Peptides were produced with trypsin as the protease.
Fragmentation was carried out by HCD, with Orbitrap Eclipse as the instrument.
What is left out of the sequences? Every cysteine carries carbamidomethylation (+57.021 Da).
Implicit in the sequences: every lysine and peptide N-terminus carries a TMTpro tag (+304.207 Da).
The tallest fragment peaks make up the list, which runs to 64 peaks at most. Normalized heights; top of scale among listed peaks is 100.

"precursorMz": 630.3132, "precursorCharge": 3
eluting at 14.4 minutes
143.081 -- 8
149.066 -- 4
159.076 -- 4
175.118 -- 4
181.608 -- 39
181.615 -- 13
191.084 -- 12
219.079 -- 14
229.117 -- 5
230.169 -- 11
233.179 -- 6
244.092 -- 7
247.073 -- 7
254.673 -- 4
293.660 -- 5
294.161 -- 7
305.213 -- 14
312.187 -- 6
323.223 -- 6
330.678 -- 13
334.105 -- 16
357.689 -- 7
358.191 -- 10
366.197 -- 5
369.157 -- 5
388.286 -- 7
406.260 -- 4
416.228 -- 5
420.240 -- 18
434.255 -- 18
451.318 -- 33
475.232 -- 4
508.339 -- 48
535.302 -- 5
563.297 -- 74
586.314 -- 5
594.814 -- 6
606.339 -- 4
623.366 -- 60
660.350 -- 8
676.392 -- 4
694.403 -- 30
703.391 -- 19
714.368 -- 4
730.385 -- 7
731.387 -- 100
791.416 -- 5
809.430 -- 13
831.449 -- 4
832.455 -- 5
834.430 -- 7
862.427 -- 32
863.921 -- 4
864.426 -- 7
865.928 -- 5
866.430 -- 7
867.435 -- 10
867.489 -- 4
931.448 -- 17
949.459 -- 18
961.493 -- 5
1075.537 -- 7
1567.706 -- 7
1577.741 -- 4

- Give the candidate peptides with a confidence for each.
  EEPAMSMDAN(+0.98)GK (confidence 0.99)

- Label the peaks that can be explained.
  191.084	internal-MS-CO
219.079	internal-MS
244.092	internal-AN(+0.98)G
247.073	internal-MD
254.673	y2^2+
305.213	tag ion
312.187	y3^2+
334.105	internal-SMD
406.260	a1
434.255	b1
451.318	y1
508.339	y2
535.302	a2
563.297	b2
606.339	y3-NH3
623.366	y3
660.350	b3
676.392	y4-H2O
694.403	y4
703.391	a4
731.387	b4
791.416	y5-H2O
809.430	y5
834.430	a5
862.427	b5
931.448	b6-H2O
949.459	b6

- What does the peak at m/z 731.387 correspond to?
  At m/z 731.387: b4, corresponding to the first 4 residues (EEPA), charge 1+.

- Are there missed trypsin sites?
  Missed sites: 0.

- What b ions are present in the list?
  b1, b2, b3, b4, b5 and b6.